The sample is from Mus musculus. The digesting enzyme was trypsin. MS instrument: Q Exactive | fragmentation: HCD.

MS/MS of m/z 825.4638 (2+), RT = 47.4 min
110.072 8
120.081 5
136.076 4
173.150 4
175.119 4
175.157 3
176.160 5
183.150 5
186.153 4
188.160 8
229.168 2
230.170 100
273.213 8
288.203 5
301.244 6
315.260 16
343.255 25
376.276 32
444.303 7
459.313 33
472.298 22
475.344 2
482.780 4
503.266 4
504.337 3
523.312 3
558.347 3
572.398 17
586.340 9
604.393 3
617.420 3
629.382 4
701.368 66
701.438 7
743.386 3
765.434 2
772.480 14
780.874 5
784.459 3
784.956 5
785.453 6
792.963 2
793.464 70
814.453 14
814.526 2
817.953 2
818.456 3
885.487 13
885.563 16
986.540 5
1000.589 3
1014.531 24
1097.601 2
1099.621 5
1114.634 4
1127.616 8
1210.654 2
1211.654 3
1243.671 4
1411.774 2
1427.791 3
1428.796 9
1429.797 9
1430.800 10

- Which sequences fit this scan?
  1. [TMT6plex]-LENDIAEIM[Oxidation]K[TMT6plex] (prob. 99%)

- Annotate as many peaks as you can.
  230.17: intact tag, 315.26: a1, 343.26: b1, 376.28: y1, 444.30: a2, 459.31: y2-CH4SO, 472.30: b2, 523.31: y2, 558.35: a3, 572.40: y3-CH4SO, 586.34: b3, 701.37: b4, 701.44: y4-CH4SO, 765.43: y4, 772.48: y5-CH4SO, 793.46: prec-CH4SO(2+), 814.45: b5, 885.49: b6, 885.56: y6-CH4SO, 986.54: a7, 1000.59: y7-CH4SO, 1014.53: b7, 1099.62: a8, 1114.63: y8-CH4SO, 1127.62: b8, 1210.65: b9-CH4SO, 1211.65: b9-CH4SO+i, 1243.67: y9-CH4SO

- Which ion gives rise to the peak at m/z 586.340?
  Peak at m/z 586.340, assigned b3: the first 3 residues (LEN), charge 1+.

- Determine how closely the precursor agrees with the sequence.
  The calculated m/z equals 825.4629; accordingly, the error equals +1.1 ppm.

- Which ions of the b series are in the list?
  b1, b2, b3, b4, b5, b6, b7 and b8.

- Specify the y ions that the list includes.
  y1, y2 and y4.